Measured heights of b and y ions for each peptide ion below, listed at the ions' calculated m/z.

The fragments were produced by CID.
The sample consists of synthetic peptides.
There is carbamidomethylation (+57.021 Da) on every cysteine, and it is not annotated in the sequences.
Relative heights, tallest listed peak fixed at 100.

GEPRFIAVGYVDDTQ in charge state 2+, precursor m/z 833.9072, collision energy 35
248.1241 2 y(2)+
363.1510 1 y(3)+
440.2252 3 b(4)+
478.1780 6 y(4)+
577.2464 13 y(5)+
587.2936 3 b(5)+
595.3218 1 b(11)++
652.8353 2 b(12)++
700.3777 39 b(6)+
710.3488 3 b(13)++
740.8752 100 y(13)++
760.8726 39 b(14)++
771.4148 31 b(7)+
797.3312 51 y(7)+
805.3965 1 y(14)++
870.4832 90 b(8)+
896.3996 23 y(8)+
927.5047 9 b(9)+
967.4367 30 y(9)+
1080.5208 2 y(10)+
1090.5680 33 b(10)+
1189.6365 32 b(11)+
1227.5892 2 y(11)+
1304.6633 9 b(12)+
1419.6903 10 b(13)+
1480.7430 2 y(13)+
1520.7380 9 b(14)+

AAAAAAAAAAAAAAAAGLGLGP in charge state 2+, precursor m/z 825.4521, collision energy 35
285.1557 2 b(4)+
286.1761 11 y(3)+
343.1976 18 y(4)+
356.1928 4 b(5)+
427.2299 7 b(6)+
456.2816 13 y(5)+
498.2671 14 b(7)+
513.3031 45 y(6)+
569.3042 26 b(8)+
584.3402 39 y(7)+
640.3413 45 b(9)+
655.3774 51 y(8)+
711.3784 71 b(10)+
726.4145 51 y(9)+
782.4155 81 b(11)+
797.4516 48 y(10)+
853.4526 89 b(12)+
868.4887 37 y(11)+
924.4897 97 b(13)+
939.5258 31 y(12)+
995.5269 93 b(14)+
1010.5629 20 y(13)+
1066.5640 76 b(15)+
1081.6000 11 y(14)+
1137.6011 94 b(16)+
1152.6372 5 y(15)+
1194.6226 30 b(17)+
1223.6743 3 y(16)+
1294.7114 2 y(17)+
1307.7067 71 b(18)+
1364.7281 54 b(19)+
1365.7485 30 y(18)+
1477.8121 100 b(20)+
1534.8336 36 b(21)+

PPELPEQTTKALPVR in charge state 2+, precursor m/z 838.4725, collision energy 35
324.1554 11 b(3)+
371.2401 10 y(3)+
437.2395 17 b(4)+
484.3242 7 y(4)+
507.3087 2 y(9)++
555.3613 10 y(5)+
571.8300 1 y(10)++
620.3564 29 y(11)++
663.3348 5 b(6)+
676.8984 20 y(12)++
683.4563 5 y(6)+
741.4197 11 y(13)++
784.5040 8 y(7)+
789.9461 63 y(14)++
791.3934 4 b(7)+
885.5516 11 y(8)+
1013.6102 13 y(9)+
1121.5837 4 b(10)+
1142.6528 6 y(10)+
1192.6208 3 b(11)+
1239.7056 100 y(11)+
1305.7048 11 b(12)+
1352.7897 12 y(12)+
1481.8323 5 y(13)+
1501.8260 4 b(14)+
1578.8850 3 y(14)+

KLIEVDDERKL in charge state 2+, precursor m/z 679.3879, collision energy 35
242.1863 4 b(2)+
260.1969 4 y(2)+
355.2704 11 b(3)+
416.2980 21 y(3)+
437.7351 5 y(7)++
484.3130 9 b(4)+
502.2564 10 y(8)++
545.3406 100 y(4)+
549.7931 9 b(9)++
558.7984 55 y(9)++
583.3813 18 b(5)+
613.8406 76 b(10)++
615.3405 64 y(10)++
660.3675 47 y(5)+
698.4083 27 b(6)+
775.3945 59 y(6)+
813.4352 71 b(7)+
874.4629 65 y(7)+
942.4778 13 b(8)+
1003.5055 65 y(8)+
1098.5790 16 b(9)+
1116.5895 58 y(9)+
1229.6736 23 y(10)+

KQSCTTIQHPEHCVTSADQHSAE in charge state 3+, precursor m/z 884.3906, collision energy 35
353.6631 2 b(6)++
443.1885 7 y(4)+
504.2235 1 b(4)+
542.7639 3 b(9)++
571.2471 9 y(5)+
591.2902 1 b(10)++
655.8115 9 b(11)++
671.2780 9 y(12)++
686.2740 6 y(6)+
706.3188 3 b(6)+
724.3410 13 b(12)++
757.3111 6 y(7)+
784.3257 37 y(14)++
804.3563 7 b(13)++
819.4029 8 b(7)+
844.3431 10 y(8)+
852.8552 12 y(15)++
853.8905 22 b(14)++
904.4144 6 b(15)++
916.8845 3 y(16)++
945.3908 11 y(9)+
947.4615 11 b(8)+
973.4265 4 y(17)++
983.4489 8 b(17)++
1023.9503 7 y(18)++
1040.9624 100 b(18)++
1044.4592 6 y(10)+
1074.4741 8 y(19)++
1084.5204 30 b(9)+
1104.9917 66 b(19)++
1154.4895 7 y(20)++
1173.5211 10 b(20)++
1181.5731 2 b(10)+
1198.0055 40 y(21)++
1204.4899 7 y(11)+
1252.5557 3 b(22)++
1262.0348 15 y(22)++
1310.6157 3 b(11)+
1341.5488 5 y(12)+
1470.5914 1 y(13)+
1567.6442 5 y(14)+

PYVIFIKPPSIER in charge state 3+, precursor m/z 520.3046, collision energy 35
175.1190 1 y(1)+
261.1234 28 b(2)+
301.1689 4 y(5)++
349.6952 62 y(6)++
360.1918 24 b(3)+
413.7427 9 y(7)++
470.2847 5 y(8)++
473.2758 11 b(4)+
479.7917 5 b(8)++
504.2776 2 y(4)+
543.8190 33 y(9)++
600.3610 56 y(10)++
601.3304 22 y(5)+
620.3442 14 b(5)+
649.8952 100 y(11)++
698.3832 49 y(6)+
731.4268 30 y(12)++
733.4283 18 b(6)+
826.4781 4 y(7)+
861.5233 6 b(7)+

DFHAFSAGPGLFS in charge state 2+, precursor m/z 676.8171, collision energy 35
253.1183 8 y(2)+
400.1616 2 b(3)+
471.1987 3 b(4)+
494.2196 3 b(10)++
520.2766 10 y(5)+
545.7695 4 y(11)++
550.7616 31 b(11)++
577.2980 17 y(6)+
618.2671 17 b(5)+
619.3036 8 y(12)++
624.2958 100 b(12)++
648.3351 23 y(7)+
705.2991 6 b(6)+
735.3672 13 y(8)+
776.3362 11 b(7)+
833.3577 10 b(8)+
882.4356 4 y(9)+
930.4105 1 b(9)+
953.4727 2 y(10)+
987.4319 5 b(10)+
1100.5160 32 b(11)+

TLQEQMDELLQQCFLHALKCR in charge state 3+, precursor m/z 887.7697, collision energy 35
343.1976 3 b(3)+
392.7160 3 y(6)++
463.2446 1 y(3)+
472.2402 4 b(4)+
522.7922 1 y(8)++
576.3286 2 y(4)+
600.2988 3 b(5)+
602.8076 7 y(9)++
647.3657 3 y(5)+
666.8368 9 y(10)++
731.3392 22 b(6)+
784.4247 1 y(6)+
787.4081 23 y(12)++
843.9502 20 y(13)++
846.3662 6 b(7)+
897.5087 2 y(7)+
908.4715 22 y(14)++
965.9849 53 y(15)++
975.4088 3 b(8)+
1031.5051 66 y(16)++
1043.4902 2 b(17)++
1044.5771 6 y(8)+
1088.4928 6 b(9)+
1095.5344 54 y(17)++
1100.0322 2 b(18)++
1160.0558 100 y(18)++
1201.5769 3 b(10)+
1224.0851 79 y(19)++
1244.0951 2 b(20)++